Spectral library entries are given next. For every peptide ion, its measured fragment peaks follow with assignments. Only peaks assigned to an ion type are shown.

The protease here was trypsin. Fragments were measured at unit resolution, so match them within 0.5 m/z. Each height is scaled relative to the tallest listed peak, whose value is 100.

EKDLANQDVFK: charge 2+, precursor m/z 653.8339
BEGIN PEAKS
644.82: 100% [precursor-H2O²⁺];
1049.52: 14% [y9];
821.40: 13% [y7];
750.40: 11% [y6];
636.32: 10% [y5];
934.53: 7% [y8];
589.32: 4% [y10²⁺];
393.25: 4% [y3];
240.15: 4% [b2-H2O];
914.41: 4% [b8];
468.32: 3% [b4-H2O];
539.25: 3% [b5-H2O];
508.25: 3% [y4];
896.39: 3% [b8-H2O];
1013.50: 2% [b9];
294.22: 2% [y2];
355.18: 2% [b3-H2O];
1142.51: 2% [b10-H2O];
373.17: 2% [b3];
486.26: 1% [b4];
822.39: 1% [y7 M+1];
637.27: 1% [y5 M+1];
1050.46: 1% [y9 M+1];
995.46: 1% [b9-H2O]
END PEAKS
Est. probability: 0.99

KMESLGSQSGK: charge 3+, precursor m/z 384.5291
BEGIN PEAKS
378.50: 100% [precursor-H2O³⁺];
563.30: 18% [y6];
589.30: 8% [b5];
476.22: 8% [b4];
545.27: 7% [y6-H2O];
282.12: 6% [y6²⁺];
373.20: 5% [y8-H2O²⁺];
506.31: 3% [y5];
295.15: 3% [b5²⁺];
458.24: 3% [b4-H2O];
367.20: 3% [b7²⁺];
419.21: 3% [y4];
564.24: 3% [y6 M+1];
286.17: 3% [b5-H2O²⁺];
590.29: 2% [b5 M+1];
477.29: 2% [b4 M+1];
546.27: 2% [y6-H2O M+1]
END PEAKS
Est. probability: 0.99

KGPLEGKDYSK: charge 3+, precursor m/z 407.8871
BEGIN PEAKS
402.20: 100% [precursor-H2O³⁺];
349.19: 51% [y6²⁺];
547.27: 49% [y10²⁺];
508.29: 15% [b5-NH3];
525.30: 13% [b5];
397.19: 12% [y3];
396.19: 11% [b4];
518.76: 9% [y9²⁺];
512.27: 8% [y4];
509.28: 5% [b5-NH3 M+1];
697.36: 3% [y6];
147.09: 2% [y1]
END PEAKS
Est. probability: 0.99

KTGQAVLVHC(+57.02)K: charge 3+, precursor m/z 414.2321
BEGIN PEAKS
556.78: 100% [y10²⁺];
408.22: 90% [precursor-H2O³⁺];
656.35: 80% [y5];
543.27: 68% [y4];
444.16: 62% [y3];
328.69: 40% [y5²⁺];
486.29: 38% [b5];
585.32: 35% [b6];
698.37: 23% [b7];
506.25: 18% [y9²⁺];
378.29: 14% [y6²⁺];
129.07: 14% [y1-H2O];
307.13: 12% [y2];
544.33: 9% [y4 M+1];
289.13: 8% [y2-H2O];
222.56: 8% [y3²⁺]
END PEAKS
Est. probability: 0.99

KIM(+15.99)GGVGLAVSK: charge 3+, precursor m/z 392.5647
BEGIN PEAKS
404.27: 100% [y4];
574.36: 90% [y6];
287.66: 83% [y6²⁺];
602.31: 82% [b6];
422.25: 47% [b9²⁺];
659.37: 38% [b7];
333.24: 36% [y3];
503.31: 28% [b5];
517.29: 16% [y5];
129.10: 16% [y1-H2O];
195.08: 15% [b3²⁺];
301.66: 15% [b6²⁺];
515.32: 14% [b11²⁺ or y11-H2O²⁺];
471.74: 14% [b10²⁺];
330.12: 14% [b7²⁺];
234.09: 10% [y2];
337.20: 9% [y7²⁺];
147.10: 8% [y1];
575.40: 8% [y6 M+1];
603.36: 8% [b6 M+1];
504.23: 7% [b5 M+1];
772.43: 7% [b8]
END PEAKS
Est. probability: 0.99

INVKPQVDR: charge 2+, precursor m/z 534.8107
BEGIN PEAKS
614.32: 100% [y5];
525.75: 86% [precursor-H2O²⁺];
499.19: 41% [y4-H2O];
228.10: 28% [b2];
742.43: 27% [y6];
841.48: 20% [y7];
478.29: 19% [y8²⁺];
894.49: 18% [b8];
517.21: 17% [y4];
327.16: 12% [b3];
371.24: 5% [y3-H2O];
842.42: 5% [y7 M+1];
175.11: 5% [y1];
272.12: 4% [y2-H2O];
438.35: 3% [b4-NH3];
455.30: 3% [b4]
END PEAKS
Est. probability: 0.99